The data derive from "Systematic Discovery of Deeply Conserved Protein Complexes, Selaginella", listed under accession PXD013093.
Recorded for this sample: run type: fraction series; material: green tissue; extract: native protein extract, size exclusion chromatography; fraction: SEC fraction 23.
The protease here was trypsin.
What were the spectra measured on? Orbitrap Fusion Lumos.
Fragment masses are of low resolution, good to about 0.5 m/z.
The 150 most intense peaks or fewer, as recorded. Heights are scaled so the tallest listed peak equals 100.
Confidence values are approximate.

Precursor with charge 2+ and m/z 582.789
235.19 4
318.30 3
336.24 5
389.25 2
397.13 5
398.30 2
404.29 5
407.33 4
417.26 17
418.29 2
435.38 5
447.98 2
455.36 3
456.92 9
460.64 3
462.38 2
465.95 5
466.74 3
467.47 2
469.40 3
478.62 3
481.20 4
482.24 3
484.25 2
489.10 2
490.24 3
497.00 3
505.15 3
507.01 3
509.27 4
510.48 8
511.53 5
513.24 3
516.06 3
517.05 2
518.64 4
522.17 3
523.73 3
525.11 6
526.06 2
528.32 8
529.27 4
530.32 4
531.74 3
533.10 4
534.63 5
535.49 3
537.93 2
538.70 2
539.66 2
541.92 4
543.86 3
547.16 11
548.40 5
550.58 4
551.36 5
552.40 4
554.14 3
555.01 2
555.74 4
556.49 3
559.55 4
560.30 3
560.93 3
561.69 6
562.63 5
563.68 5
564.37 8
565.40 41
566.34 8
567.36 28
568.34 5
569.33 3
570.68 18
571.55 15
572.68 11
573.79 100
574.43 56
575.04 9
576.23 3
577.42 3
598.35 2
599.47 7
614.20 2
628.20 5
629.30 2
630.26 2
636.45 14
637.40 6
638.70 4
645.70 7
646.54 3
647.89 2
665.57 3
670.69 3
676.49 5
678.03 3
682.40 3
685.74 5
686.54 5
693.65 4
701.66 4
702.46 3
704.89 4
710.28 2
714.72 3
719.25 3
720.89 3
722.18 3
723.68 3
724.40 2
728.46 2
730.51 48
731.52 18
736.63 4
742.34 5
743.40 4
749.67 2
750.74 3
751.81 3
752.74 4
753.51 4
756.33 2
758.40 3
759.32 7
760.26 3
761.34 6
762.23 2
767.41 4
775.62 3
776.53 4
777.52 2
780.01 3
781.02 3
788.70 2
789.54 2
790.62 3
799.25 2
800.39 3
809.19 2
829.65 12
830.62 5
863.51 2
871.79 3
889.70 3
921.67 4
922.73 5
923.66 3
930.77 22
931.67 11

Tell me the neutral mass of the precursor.
1163.563 Da; that is (m/z − 1.00728) times 2.

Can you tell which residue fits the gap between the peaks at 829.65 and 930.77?
The step is 101.12; threonine (T) has residue mass 101.05 and matches it.

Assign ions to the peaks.
y3 +QTR = 404.29, y4 +Y = 567.36, y5 +Y = 730.51, y6 +V = 829.65, y7 +T = 930.77, b4 = 435.38, y7-H2O++ = 456.92, b4-H2O = 417.26, precursor-H2O++ = 573.79, b4-H2O 13C = 418.29, y4 13C = 568.34, y5 13C = 731.52, y6 13C = 830.62, y7 13C = 931.67

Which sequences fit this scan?
- YATVYYQTR: very strong, 99%

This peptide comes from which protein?
Phosphate acetyl/butaryl transferase domain-containing protein (SELMODRAFT_425693, D8STZ3), residues 257 to 265; number of other genes with the same peptide: 1.

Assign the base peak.
m/z 573.79, ion precursor-H2O++, the whole peptide after loss of water.

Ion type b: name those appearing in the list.
b4.

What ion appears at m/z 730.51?
The peak at m/z 730.51 belongs to y5, i.e. the last 5 residues (YYQTR), charge 1+.